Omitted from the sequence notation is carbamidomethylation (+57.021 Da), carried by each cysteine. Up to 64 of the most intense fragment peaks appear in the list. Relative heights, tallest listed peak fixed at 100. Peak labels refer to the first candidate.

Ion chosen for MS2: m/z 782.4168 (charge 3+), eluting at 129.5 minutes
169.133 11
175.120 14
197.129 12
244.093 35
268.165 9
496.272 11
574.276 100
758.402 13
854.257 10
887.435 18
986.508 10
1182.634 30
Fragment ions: {"internal PV-CO": 169.133, "y1": 175.120, "internal PV": 197.129, "b3": 244.093, "internal VAP": 268.165, "y5": 574.276, "y7": 758.402, "y8": 887.435, "y9": 986.508, "y11": 1182.634}
Best match: GADVGVYALFVAPVVEALPAACR
Estimated confidence: 0.90
Mods: only the fixed ones
Mass error: +1.5 ppm
Share of listed intensity explained: 92%
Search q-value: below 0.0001
Residues the ladder does not order: G1-D3, V4-A12, P13-V14, A17-L18, P19-C22

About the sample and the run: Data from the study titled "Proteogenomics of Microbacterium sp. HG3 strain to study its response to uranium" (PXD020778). The sample material stems from Microbacterium sp. Experimental condition: strain: HG3. Enzymatic digestion was performed using trypsin. Data acquired on Q Exactive HF.